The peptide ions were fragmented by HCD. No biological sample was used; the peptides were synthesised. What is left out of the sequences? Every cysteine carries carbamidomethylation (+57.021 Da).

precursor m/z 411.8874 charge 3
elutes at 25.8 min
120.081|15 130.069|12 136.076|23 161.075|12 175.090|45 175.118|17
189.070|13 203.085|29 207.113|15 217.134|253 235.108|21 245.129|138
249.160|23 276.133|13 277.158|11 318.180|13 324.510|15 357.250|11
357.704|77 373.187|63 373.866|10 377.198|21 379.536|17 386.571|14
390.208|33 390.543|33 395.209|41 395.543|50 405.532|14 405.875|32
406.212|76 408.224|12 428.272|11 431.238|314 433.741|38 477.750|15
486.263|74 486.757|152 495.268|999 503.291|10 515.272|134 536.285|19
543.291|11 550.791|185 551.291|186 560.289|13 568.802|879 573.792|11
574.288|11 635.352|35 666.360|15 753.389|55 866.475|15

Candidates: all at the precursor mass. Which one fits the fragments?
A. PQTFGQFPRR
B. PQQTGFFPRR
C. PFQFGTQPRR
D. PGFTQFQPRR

C
b and y ions matched to peaks: 3 for A, 3 for B, 8 for C and 3 for D.

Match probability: 0.99
Fragment ions:
- F immonium, 120.081
- y1, 175.118
- a2, 217.134
- b2, 245.129
- FQ internal, 276.133
- y6 2+, 357.704
- b3, 373.187
- y9 3+, 379.536
- p-NH3 3+, 406.212
- y3, 428.272
- y7 2+, 431.238
- y8-H2O 2+, 486.263
- y8-NH3 2+, 486.757
- y8 2+, 495.268
- y9-NH3 2+, 560.289
- y9 2+, 568.802